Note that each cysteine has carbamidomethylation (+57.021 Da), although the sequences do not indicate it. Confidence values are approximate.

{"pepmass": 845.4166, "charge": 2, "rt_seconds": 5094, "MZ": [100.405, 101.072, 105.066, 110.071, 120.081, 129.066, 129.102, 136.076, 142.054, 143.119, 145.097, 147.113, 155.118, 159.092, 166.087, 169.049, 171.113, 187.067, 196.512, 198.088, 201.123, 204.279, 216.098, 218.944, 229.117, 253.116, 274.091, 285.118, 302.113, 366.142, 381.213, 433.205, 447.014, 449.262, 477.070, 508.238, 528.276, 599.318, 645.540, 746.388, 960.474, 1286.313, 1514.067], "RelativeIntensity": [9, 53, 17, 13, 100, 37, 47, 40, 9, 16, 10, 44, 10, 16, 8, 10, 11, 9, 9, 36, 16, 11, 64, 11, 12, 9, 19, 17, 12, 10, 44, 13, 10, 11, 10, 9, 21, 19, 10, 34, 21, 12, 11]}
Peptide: GASQSLWDVFAFSFK
Conf.: near certain
Modified residues: none; Theoretical neutral mass: 1688.8199 Da; Precursor error: -0.7 ppm; Share of listed intensity explained: 63%; Backbone bonds with an ion: 8 of 14; Protein match: Contactin-associated protein 1 (Cntnap1, O54991); Organism: Mus musculus; Order taken from the database: G1-A2, Q4-W7, D8-V9, S13-F14
Matched peaks:
101.07  a_2
120.08  F immonium
129.07  b_2
129.10  y_1-H2O
147.11  y_1
159.09  W immonium
198.09  b_3-H2O
201.12  int. SL
216.10  b_3
302.11  int. WD
381.21  y_3
433.21  int. DVFA
528.28  y_4
599.32  y_5
746.39  y_6
960.47  y_8

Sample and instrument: The sample derives from Mus musculus. Experimental condition: strain: C57BL/6J; material: hippocampus; time: 7 days after status epilepticus induction. The peptides result from digestion with trypsin. Tandem mass spectra were obtained on Q Exactive.